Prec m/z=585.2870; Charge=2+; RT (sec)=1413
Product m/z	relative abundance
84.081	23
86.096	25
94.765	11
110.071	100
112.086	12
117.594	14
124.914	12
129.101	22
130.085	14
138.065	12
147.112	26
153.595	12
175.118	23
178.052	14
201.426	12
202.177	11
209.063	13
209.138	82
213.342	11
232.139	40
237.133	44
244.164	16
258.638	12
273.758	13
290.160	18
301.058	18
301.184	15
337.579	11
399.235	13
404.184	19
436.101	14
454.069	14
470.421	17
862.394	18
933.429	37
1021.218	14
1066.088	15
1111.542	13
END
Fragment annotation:
175.12,y1
232.14,y2
404.18,y4
862.39,y8
933.43,y9
237.13,b2
290.16,b3-H2O
209.14,a2
86.10,L/I immonium
110.07,H immonium
112.09,R-NH3 immonium
Match: HVAVIMDGN[+0.9840]GR
Certainty: 99%
Mods: deamidation on N9
Precursor mass error: -5.5 ppm
Share of listed intensity explained: 52%
Cleavages seen: 5 of 10
Protein match: Isoprenyl transferase (ispU, A0A0K2GA60)
Protein positions: 29-39
Organism: Nitrospira moscoviensis
Precursor neutral mass: 1168.559 Da
Stretches of unproven order: H1-V2, V4-D7, G8-N9

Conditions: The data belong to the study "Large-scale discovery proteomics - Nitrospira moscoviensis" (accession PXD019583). The sample analysed here came from Nitrospira moscoviensis. Sample conditions: run type: fraction series; strain: M-1; genome: NZ_CP011801.1; material: cells; medium: NOB mineral salts medium with nitrite; setting: membrane bioreactor, steady state; extract: soluble protein fraction, high pH reversed-phase fractionated; fraction: high pH fraction 2. The peptides result from digestion with trypsin. The instrument in this experiment was Q Exactive.